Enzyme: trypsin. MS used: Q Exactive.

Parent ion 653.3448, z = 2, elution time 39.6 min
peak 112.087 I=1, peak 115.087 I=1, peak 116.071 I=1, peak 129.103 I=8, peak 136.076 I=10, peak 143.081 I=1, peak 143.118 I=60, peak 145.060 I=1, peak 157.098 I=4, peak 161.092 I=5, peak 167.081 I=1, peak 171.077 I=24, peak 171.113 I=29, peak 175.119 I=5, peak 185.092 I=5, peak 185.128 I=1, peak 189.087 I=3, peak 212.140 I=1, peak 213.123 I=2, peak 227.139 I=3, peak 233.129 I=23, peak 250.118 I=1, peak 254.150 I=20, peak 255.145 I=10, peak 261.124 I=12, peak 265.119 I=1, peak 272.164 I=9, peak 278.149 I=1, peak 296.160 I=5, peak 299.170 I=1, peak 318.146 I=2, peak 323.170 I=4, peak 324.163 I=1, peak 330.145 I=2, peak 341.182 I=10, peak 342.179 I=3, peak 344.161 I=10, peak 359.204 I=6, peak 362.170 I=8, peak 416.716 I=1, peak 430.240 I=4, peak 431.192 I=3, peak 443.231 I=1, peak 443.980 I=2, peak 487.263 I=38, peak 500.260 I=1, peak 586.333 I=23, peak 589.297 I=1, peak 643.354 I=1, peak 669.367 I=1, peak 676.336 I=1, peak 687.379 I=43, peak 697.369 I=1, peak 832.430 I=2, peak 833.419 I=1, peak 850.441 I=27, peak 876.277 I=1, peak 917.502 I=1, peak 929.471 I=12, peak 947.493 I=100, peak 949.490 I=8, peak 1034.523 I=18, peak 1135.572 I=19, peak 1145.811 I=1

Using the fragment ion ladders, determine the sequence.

The neutral mass calculated from the precursor m/z 653.3448 and charge 2+ is 1304.675 Da.

y ions read from the C-terminal end; the starting point is water plus a proton (19.018):
y1 175.119: +156.101 = R
y3 359.204: +184.085 = a gap (could be P + S, in either order)
y4 430.240: +71.036 = A
y5 487.263: +57.023 = G
y6 586.333: +99.070 = V
y7 687.379: +101.046 = T
y8 850.441: +163.062 = Y
y? 1135.572: +285.131 = a gap (could be E + R, or V + W, in either order)
Spacing between the final y ion and MH+: 170.11 = a gap (could be A + V, or G + L/I, in either order)

b ladder, starting at 1.007 for a proton, read from the N-terminus:
b2 171.113: +170.106 = a gap (could be A + V, or G + L/I, in either order)
b3 272.164: +101.051 = T
b? 947.493: +675.329 = residues left unassigned
b? 1034.523: +87.030 = S
Last b ion to MH+ minus water: 253.15 = a gap (could be P + R, in either order)

Joining the ladders at b 272.164 and y 850.441: 184.08 = a gap (could be P + S, in either order)
Joining the ladders at b 1034.523 and y 175.119: 97.05 = P

Combined: (170.106 Da)T(184.08 Da)YTVGASPR. These steps give only the mass of each gap.

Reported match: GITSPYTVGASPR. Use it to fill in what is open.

The gap of 170.106 is GI, calculated 170.106.
The gap of 184.08 is SP, calculated 184.085.
Its calculated mass is 1304.672 Da, and the precursor gives 1304.675.

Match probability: 99%
Fragment assignments: [(175.12, "y1"), (359.20, "y3"), (430.24, "y4"), (487.26, "y5"), (586.33, "y6"), (687.38, "y7"), (850.44, "y8"), (1135.57, "y11"), (171.11, "b2"), (272.16, "b3"), (947.49, "b10"), (1034.52, "b11"), (255.15, "y2-NH3"), (342.18, "y3-NH3"), (669.37, "y7-H2O"), (832.43, "y8-H2O"), (833.42, "y8-NH3"), (416.72, "y8-H2O^2"), (254.15, "b3-H2O"), (341.18, "b4-H2O"), (929.47, "b10-H2O"), (143.12, "a2"), (129.10, "internal-VG-CO"), (157.10, "internal-VG"), (161.09, "internal-TS-CO"), (167.08, "internal-SP-H2O"), (171.08, "internal-TS-H2O"), (185.09, "internal-SP"), (189.09, "internal-TS"), (233.13, "internal-PY-CO"), (261.12, "internal-PY"), (265.12, "internal-YT"), (344.16, "internal-PYT-H2O"), (362.17, "internal-PYT"), (589.30, "internal-PYTVGA"), (112.09, "immonium R-NH3"), (136.08, "immonium Y")]